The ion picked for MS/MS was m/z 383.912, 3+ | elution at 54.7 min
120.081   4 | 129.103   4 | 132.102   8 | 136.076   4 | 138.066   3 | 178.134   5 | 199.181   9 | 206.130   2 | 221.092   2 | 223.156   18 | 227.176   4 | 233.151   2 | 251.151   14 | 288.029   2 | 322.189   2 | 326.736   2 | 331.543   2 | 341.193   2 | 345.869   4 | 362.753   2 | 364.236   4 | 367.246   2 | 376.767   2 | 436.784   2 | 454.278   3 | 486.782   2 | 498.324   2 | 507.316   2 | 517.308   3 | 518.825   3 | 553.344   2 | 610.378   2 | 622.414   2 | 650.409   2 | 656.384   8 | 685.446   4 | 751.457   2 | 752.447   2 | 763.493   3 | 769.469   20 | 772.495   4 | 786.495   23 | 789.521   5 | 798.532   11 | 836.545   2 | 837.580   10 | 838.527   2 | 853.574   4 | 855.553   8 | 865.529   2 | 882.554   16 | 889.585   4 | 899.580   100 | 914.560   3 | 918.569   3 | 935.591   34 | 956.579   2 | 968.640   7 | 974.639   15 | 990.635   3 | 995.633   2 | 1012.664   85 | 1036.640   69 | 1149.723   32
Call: HLLLRRQTL
ID confidence: 99%
Not ruled out: none in contention
Mods: none
Monoisotopic mass: 1148.7142 Da
Matched intensity: 59%
Cleavages seen: 7 of 8
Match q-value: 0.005
Protein match: Cytochrome P450 4B1 (CYP4B1, P13584)
Position in protein: 31-39
Measured neutral mass: 1148.714 Da
Order not shown by the fragments: L4-R5
Annotation: 899.58 (y7); 1012.66 (y8); 1149.72 (precursor); 786.50 (y6); 769.47 (y6-NH3); 223.16 (a2); 882.55 (y7-NH3); 251.15 (b2); 199.18 (internal LL-CO); 132.10 (y1); 656.38 (y5-NH3); 789.52 (b6); 772.50 (b6-NH3); 364.24 (b3); 227.18 (internal LL); 517.31 (y4); 995.63 (y8-NH3); 498.32 (y8-NH3++); 233.15 (y2)

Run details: The sample was taken from Homo sapiens. Undigested sample; no protease applied. What were the spectra measured on? orbitrap.